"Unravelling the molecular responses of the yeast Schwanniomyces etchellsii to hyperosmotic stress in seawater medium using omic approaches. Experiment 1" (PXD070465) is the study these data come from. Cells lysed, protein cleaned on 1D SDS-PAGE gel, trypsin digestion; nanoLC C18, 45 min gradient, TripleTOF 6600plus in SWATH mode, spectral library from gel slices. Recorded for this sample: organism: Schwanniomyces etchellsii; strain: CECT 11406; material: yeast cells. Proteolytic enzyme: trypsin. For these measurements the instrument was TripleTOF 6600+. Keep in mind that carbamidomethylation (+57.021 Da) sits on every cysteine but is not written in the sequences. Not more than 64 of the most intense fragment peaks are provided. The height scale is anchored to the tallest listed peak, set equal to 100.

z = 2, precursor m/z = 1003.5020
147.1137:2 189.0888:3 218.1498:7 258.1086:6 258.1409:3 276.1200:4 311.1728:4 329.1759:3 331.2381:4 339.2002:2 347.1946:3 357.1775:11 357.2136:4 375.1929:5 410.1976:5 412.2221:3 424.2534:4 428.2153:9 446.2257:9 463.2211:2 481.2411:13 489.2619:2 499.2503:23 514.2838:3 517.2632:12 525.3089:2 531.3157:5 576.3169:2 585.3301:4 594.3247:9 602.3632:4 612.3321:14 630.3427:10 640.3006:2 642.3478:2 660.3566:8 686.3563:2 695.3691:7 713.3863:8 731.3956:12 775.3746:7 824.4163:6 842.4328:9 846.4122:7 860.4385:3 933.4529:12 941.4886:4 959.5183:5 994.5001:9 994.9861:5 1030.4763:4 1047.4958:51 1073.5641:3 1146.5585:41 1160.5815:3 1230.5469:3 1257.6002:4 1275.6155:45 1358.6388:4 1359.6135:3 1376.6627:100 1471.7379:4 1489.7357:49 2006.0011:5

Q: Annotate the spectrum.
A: 147.1137 y1, 218.1498 y2, 331.2381 y3, 531.3157 y5, 660.3566 y6, 775.3746 y7, 846.4122 y8, 933.4529 y9, 1047.4958 y10, 1146.5585 y11, 1275.6155 y12, 1376.6627 y13, 1489.7357 y14, 189.0888 b2, 276.1200 b3, 375.1929 b4, 446.2257 b5, 517.2632 b6, 630.3427 b7, 731.3956 b8, 860.4385 b9, 959.5183 b10, 1073.5641 b11, 1160.5815 b12, 514.2838 y5-NH3, 642.3478 y6-H2O, 1030.4763 y10-NH3, 1257.6002 y12-H2O, 1358.6388 y13-H2O, 1359.6135 y13-NH3, 1471.7379 y14-H2O, 258.1086 b3-H2O, 357.1775 b4-H2O, 428.2153 b5-H2O, 499.2503 b6-H2O, 612.3321 b7-H2O, 713.3863 b8-H2O, 842.4328 b9-H2O, 941.4886 b10-H2O, 347.1946 a4, 994.5001 p-H2O++, 994.9861 p-NH3++, 2006.0011 p, 357.2136 int AALT

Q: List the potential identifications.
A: TSSVAALTEVNSADEAELAK [almost certain]